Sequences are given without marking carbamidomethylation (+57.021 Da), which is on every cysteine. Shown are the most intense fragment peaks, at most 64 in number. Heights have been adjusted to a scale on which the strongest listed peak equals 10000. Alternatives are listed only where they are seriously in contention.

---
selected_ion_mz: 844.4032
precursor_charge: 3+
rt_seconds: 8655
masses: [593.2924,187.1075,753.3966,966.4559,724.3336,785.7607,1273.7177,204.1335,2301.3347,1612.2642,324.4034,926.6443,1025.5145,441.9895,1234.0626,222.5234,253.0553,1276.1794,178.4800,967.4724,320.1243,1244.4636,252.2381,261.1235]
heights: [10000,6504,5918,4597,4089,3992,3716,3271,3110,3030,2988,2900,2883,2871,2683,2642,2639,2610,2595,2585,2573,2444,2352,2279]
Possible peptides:
  FPFTFIPEANCQILEMPYEGK (confidence 90%)
Chemical formula: C118H171N25O33S2
Calculated monoisotopic mass: 2530.1913 Da
Error: -1.4 ppm
Explained intensity: 43%
Protein match: Leukocyte elastase inhibitor (LOC115569725, A0A671Z3M0)
Residues: 208-228
Protein's organism: Sparus aurata
Order not shown by the fragments: F1-I6, P7-I13, L14-E15, P17-E19, G20-K21
Fragment matches:
  187.1075 y2-17
  204.1335 y2
  261.1235 PY internal
  593.2924 y5
  724.3336 y6
  753.3966 b6
  966.4559 y8

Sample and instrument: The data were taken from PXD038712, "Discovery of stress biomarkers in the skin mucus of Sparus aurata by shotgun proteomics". The material is from Sparus aurata. Proteins were digested with trypsin. Instrument: Q Exactive.